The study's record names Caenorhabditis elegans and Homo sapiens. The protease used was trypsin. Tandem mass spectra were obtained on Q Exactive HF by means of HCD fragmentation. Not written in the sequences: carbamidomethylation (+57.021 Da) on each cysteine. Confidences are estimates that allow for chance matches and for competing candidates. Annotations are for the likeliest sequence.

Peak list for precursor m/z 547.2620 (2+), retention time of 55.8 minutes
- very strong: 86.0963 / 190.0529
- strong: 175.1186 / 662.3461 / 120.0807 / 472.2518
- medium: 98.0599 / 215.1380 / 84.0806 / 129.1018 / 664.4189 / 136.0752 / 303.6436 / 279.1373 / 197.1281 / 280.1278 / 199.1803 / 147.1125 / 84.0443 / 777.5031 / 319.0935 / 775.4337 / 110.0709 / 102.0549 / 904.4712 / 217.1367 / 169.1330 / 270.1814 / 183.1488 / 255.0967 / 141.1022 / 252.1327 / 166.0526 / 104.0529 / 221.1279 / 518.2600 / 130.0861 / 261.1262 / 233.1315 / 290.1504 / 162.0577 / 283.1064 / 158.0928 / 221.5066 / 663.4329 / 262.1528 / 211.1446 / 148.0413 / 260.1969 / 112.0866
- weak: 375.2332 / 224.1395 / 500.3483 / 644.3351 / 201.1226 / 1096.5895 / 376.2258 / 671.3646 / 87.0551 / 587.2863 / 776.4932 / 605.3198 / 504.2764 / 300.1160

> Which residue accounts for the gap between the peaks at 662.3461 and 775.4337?
The peaks are 113.0876 apart, matching leucine or isoleucine (L/I) with residue mass 113.0841.

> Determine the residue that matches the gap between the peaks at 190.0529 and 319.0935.
Observed difference: 129.0406. Matching residue: glutamate (E). Residue mass: 129.0426.

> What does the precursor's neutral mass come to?
1092.509 Da, which is the difference m/z − 1.00728 multiplied by 2.

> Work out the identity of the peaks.
175.1186	y1 +R
262.1528	y2 +S
375.2332	y3 +I
504.2764	y4 +E
605.3198	y5 +T
662.3461	y6 +G
775.4337	y7 +I
904.4712	y8 +E
190.0529	b1 +[Acetyl]-M[Oxidation]
319.0935	b2 +E
158.0928	y1-NH3
644.3351	y6-H2O
255.0967	b2-CH4SO
162.0577	a1
84.0443	Imm-E-H2O
86.0963	Imm-L/I
102.0549	Imm-E
104.0529	Imm-M
112.0866	Imm-R-NH3

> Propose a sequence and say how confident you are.
[Acetyl]-M[Oxidation]EIGTEISR
Estimated probability: 99%

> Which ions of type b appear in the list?
b1 and b2.

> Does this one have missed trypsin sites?
None.

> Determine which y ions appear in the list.
y1, y2, y3, y4, y5, y6, y7 and y8.

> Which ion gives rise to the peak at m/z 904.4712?
m/z: 904.4712 | Ion: y8 | Description: the last 8 residues (EIGTEISR), charge 1+